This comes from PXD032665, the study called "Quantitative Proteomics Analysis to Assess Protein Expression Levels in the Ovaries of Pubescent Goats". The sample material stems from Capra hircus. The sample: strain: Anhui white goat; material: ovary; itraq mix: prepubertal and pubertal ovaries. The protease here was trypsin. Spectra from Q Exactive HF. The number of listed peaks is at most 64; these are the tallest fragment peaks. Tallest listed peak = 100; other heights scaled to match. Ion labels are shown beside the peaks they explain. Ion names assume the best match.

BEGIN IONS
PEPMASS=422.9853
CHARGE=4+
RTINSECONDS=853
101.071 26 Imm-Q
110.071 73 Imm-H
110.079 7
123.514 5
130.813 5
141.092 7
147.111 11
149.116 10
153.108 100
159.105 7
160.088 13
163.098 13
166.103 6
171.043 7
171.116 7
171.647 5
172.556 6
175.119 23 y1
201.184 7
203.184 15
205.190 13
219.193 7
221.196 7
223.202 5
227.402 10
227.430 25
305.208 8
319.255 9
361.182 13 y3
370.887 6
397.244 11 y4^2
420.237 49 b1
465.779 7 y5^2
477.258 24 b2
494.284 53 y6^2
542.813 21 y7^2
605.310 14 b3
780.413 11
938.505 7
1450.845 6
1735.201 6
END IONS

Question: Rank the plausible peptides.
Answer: [iTRAQ8plex]-DGQPGHK[iTRAQ8plex]GER, probability 0.99

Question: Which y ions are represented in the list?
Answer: y1, y3, y4, y5, y6 and y7.